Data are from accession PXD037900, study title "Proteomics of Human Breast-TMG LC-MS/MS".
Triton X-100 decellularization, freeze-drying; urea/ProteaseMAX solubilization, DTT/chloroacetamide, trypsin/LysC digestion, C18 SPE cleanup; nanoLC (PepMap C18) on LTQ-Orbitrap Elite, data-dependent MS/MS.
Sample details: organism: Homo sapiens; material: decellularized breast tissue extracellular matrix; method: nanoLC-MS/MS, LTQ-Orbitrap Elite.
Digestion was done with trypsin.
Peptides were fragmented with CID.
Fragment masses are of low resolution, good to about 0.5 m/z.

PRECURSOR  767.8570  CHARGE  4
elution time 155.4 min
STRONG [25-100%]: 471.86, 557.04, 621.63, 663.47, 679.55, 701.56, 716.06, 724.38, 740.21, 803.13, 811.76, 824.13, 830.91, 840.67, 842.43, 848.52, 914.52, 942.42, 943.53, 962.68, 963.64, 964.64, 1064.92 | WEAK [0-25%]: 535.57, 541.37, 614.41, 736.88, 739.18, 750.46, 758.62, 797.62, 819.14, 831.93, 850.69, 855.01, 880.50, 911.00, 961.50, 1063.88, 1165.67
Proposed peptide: GLPGPP(+15.99)GAP(+15.99)GPQGFQGPPGEP(+15.99)GEP(+15.99)GASGPMGPR, probability 0.20 / GLP(+15.99)GPP(+15.99)GAPGPQGFQGPPGEP(+15.99)GEP(+15.99)GASGPMGPR, probability 0.15 / something else, probability 0.65
Too few site-determining ions to place the modification firmly.
Measured neutral mass: 3067.399 Da
Assignments, taking the likeliest candidate:
mz,ion
471.86,y10++
614.41,y6
621.63,y13++
663.47,b8
701.56,y7
724.38,b16++
811.76,y17++
914.52,b20++
942.42,y10
943.53,y10 isotope